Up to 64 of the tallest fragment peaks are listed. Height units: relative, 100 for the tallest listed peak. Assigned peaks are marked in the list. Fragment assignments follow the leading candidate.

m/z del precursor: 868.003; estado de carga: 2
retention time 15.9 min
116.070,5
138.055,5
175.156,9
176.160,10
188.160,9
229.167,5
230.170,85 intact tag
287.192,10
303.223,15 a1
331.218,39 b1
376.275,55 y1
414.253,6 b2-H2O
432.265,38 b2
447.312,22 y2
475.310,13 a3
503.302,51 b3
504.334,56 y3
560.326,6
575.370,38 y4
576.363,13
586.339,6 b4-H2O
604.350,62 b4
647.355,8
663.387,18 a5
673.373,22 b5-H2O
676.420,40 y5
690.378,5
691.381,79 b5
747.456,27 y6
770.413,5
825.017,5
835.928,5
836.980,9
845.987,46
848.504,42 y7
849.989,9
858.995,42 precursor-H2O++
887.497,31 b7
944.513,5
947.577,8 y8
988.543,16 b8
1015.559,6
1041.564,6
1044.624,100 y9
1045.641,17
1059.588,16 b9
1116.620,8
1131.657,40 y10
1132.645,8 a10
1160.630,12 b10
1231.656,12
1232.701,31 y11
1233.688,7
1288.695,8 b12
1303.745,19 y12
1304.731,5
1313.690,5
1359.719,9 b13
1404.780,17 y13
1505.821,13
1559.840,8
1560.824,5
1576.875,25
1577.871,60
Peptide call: (tmt)-TTATSPVTATAGAK(tmt) [99%]
Monoisotopic mass: 1733.9929 Da; Bond coverage: 13 of 13; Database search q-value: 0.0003; Protein: Microtubule-associated protein (MAP4, A0A8V1A3F3); Protein's organism: Gallus gallus; Measured neutral mass: 1733.991 Da; Stretches of unproven order: none

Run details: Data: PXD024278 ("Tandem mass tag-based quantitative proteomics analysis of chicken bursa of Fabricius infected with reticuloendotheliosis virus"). Sample origin: Gallus gallus. Conditions of this sample: strain: specific-pathogen-free chicken; material: bursa of Fabricius; fraction: 8. Cleavage enzyme: trypsin. Fragmentation by HCD; spectra measured on Q Exactive Plus.